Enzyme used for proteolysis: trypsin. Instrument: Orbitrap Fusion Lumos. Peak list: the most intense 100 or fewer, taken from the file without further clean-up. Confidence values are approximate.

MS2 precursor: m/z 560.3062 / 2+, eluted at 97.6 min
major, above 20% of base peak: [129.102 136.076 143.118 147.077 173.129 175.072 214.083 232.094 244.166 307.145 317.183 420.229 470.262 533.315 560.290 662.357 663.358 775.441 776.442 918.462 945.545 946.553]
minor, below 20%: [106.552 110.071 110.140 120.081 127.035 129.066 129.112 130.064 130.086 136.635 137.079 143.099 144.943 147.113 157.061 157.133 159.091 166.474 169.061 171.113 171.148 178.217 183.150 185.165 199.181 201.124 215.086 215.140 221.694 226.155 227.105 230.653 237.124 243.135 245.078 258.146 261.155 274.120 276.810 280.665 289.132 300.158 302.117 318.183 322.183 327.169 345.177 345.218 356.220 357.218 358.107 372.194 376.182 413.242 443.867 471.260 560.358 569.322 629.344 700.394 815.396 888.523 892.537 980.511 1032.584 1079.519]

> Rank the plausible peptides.
  SSGLLELIC(+57.02)K 0.99

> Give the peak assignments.
129.102  y1-H2O
130.086  y1-NH3
143.118  GL-CO internal
147.077  a2
147.113  y1
157.061  b2-H2O
171.113  GL internal
175.072  b2
214.083  b3-H2O
215.086  b3-H2O isotope
215.140  LE-CO internal
232.094  b3
243.135  LE internal
258.146  SGL internal
274.120  IC(+57.02) internal
289.132  y2-H2O
307.145  y2
317.183  a4
318.183  a4 isotope
327.169  b4-H2O
345.177  b4
356.220  LLE internal
413.242  GLLE internal
420.229  y3
533.315  y4
662.357  y5
663.358  y5 isotope
700.394  b7
775.441  y6
776.442  y6 isotope
888.523  y7
945.545  y8
946.553  y8 isotope
1032.584  y9

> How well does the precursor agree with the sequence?
Theory gives m/z 560.3075; the error is then -2.4 ppm.